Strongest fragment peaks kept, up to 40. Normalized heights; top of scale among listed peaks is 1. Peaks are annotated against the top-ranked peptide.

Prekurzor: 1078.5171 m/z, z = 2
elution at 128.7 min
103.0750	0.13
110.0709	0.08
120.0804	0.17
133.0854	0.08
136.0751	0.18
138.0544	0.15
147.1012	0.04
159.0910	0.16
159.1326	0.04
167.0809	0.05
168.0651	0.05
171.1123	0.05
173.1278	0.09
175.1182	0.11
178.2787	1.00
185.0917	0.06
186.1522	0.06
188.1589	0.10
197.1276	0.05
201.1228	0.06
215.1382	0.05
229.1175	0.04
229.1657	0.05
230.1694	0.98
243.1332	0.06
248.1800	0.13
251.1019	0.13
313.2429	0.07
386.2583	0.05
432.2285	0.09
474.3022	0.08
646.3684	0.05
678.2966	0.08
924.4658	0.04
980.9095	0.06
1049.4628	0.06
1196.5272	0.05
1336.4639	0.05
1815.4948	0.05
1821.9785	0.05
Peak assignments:
175.1182	y1
474.3022	y4
432.2285	b2
678.2966	b4
1049.4628	b7
1196.5272	b8
120.0804	imm(F)
230.1694	whole tag
ID: (+229.16)-SDMDEELFLEEDIVSR, probable, 90%
Modifications: a TMT 6/10/11-plex tag on the N-terminus
Elemental formula: C89[13C]4H147N20[15N]O35S
Monoisotopic mass: 2155.0194 Da
Precursor mass error: +0.1 ppm
Explained intensity: 33%
Cleavages seen: 6 of 15
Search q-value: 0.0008
Observed mass: 2155.020 Da

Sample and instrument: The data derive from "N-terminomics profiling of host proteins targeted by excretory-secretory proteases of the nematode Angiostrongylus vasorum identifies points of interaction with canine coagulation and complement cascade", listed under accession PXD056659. The study's record names Canis lupus familiaris and Angiostrongylus vasorum. Sample details: material: plasma (citrate); health: healthy; tmt channels: Angiostrongylus vasorum ESP-treated and PBS control, 5 dogs each; extract: post-polymer N-terminal peptides (TAILS). Enzymatic digestion was performed using trypsin. Instrument and fragmentation method: Orbitrap Fusion Lumos, HCD.